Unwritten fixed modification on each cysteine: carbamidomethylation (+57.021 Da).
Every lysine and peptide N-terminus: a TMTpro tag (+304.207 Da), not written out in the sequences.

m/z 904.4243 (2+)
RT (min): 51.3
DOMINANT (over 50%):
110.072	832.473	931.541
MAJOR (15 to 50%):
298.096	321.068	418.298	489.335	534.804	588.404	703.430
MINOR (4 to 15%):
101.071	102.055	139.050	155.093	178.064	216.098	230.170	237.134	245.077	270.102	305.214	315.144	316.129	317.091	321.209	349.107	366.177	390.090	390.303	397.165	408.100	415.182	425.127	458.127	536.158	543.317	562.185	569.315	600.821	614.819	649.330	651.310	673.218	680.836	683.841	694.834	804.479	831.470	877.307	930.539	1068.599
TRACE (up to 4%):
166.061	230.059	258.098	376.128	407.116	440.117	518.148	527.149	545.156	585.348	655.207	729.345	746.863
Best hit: IAVDEVHCCSQW
Posterior probability: 0.99
Modified residues: only the fixed ones | Formula: C71[13C]7H119N19[15N]2O24S2 | Theoretical neutral mass: 1806.8354 Da | Mass error: -0.7 ppm | Intensity explained: 79% | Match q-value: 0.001 | Protein's organism: Homo sapiens | Precursor neutral mass: 1806.834 Da | Specificity: one end was not made by the enzyme | Residues whose order the peaks leave open: S10-W12
Labelled peaks:
Imm-Q: 101.071
Imm-E: 102.055
Imm-H: 110.072
int SQ: 216.098
int VH: 237.134
int DE: 245.077
int HC-CO: 270.102
int HC: 298.096
whole tag: 305.214
y2-H2O+: 315.144
y2-NH3+: 316.129
int CC: 321.068
int EVH: 366.177
int CSQ: 376.128
int CCS-H2O: 390.090
a1+: 390.303
int VHC: 397.165
int CCS: 408.100
int AVDE: 415.182
b1+: 418.298
int HCC: 458.127
b2+: 489.335
b7++: 534.804
int CCSQ: 536.158
int HCCS: 545.156
b3+: 588.404
b8++: 614.819
b9++: 694.834
b4+: 703.430
b10-H2O++: 729.345
a5+: 804.479
b5+: 832.473
y6+: 877.307
b6+: 931.541
b7+: 1068.599

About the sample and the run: Organism of origin: Homo sapiens. Recorded for this sample: strain: PC3; fraction: 5. The digesting enzyme was trypsin. The spectra come from Q Exactive, and fragmentation was by HCD.